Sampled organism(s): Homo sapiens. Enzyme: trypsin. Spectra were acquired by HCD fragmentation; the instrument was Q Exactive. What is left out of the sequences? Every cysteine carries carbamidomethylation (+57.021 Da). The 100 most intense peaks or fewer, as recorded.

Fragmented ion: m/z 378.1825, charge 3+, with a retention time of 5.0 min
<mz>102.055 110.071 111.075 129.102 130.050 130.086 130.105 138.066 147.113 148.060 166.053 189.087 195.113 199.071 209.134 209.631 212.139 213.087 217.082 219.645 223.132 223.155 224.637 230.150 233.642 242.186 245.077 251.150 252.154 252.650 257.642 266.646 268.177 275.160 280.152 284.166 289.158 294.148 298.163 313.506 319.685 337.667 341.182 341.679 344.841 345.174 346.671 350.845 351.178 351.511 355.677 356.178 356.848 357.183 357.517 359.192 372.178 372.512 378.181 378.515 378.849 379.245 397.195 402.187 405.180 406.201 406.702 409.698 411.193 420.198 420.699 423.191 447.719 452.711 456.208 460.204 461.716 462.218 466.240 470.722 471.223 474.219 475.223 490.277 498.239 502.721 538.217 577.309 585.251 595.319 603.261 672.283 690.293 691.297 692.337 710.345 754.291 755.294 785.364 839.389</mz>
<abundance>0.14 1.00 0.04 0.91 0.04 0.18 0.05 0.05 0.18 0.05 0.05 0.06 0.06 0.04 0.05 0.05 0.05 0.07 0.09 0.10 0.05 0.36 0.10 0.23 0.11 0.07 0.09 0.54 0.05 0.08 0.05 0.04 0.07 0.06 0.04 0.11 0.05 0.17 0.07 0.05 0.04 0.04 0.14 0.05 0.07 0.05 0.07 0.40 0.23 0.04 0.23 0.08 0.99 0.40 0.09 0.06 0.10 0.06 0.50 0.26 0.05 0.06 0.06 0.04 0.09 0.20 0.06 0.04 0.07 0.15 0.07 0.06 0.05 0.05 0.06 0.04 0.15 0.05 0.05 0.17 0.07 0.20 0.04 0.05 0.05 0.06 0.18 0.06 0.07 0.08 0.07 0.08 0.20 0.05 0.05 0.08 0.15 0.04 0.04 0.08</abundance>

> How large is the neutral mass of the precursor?
Evaluating 3 × (m/z − 1.00728) gives 1131.526 Da.

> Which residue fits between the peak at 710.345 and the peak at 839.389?
The spacing of 129.044 matches glutamate (E), whose residue mass is 129.043.

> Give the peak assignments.
* 147.11 = y(1) +K
* 294.15 = y(2) +M[Oxidation]
* 423.19 = y(3) +E
* 538.22 = y(4) +D
* 754.29 = y(6) +SE
* 498.24 = y(8)++ +LK
* 251.15 = b(2) +HL
* 233.64 = b(4)++ +KS
* 595.32 = b(5) +E
* 298.16 = b(5)++
* 710.35 = b(6) +D
* 355.68 = b(6)++
* 839.39 = b(7) +E
* 420.20 = b(7)++
* 129.10 = y(1)-H2O
* 130.09 = y(1)-NH3
* 230.15 = y(2)-CH4SO
* 359.19 = y(3)-CH4SO
* 405.18 = y(3)-H2O
* 474.22 = y(4)-CH4SO
* 603.26 = y(5)-CH4SO
* 690.29 = y(6)-CH4SO
* 466.24 = y(8)-CH4SO++
* 224.64 = b(4)-H2O++
* 577.31 = b(5)-H2O
* 289.16 = b(5)-H2O++
* 692.34 = b(6)-H2O
* 346.67 = b(6)-H2O++
* 411.19 = b(7)-H2O++
* 223.16 = a(2)
* 356.85 = prec-CH4SO+++
* 372.18 = prec-H2O+++
* 378.18 = prec+++
* 345.17 = KSE internal
* 460.20 = KSED internal
* 102.06 = E immonium
* 110.07 = H immonium
* 111.08 = H immonium isotope
* 130.11 = y(1)-H2O isotope
* 252.15 = b(2) isotope
* 356.18 = b(6)++ isotope
* 357.18 = prec-CH4SO+++ isotope
* 357.52 = prec-CH4SO+++ 2nd isotope
* 372.51 = prec-H2O+++ isotope
* 378.52 = prec+++ isotope
* 378.85 = prec+++ 2nd isotope
* 420.70 = b(7)++ isotope
* 475.22 = y(4)-CH4SO isotope
* 691.30 = y(6)-CH4SO isotope
* 755.29 = y(6) isotope

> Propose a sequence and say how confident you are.
1. HLKSEDEM[Oxidation]K 0.99

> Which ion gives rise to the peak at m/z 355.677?
The identity of the m/z 355.677 peak is b(6)++: the first 6 residues (HLKSED), charge 2+.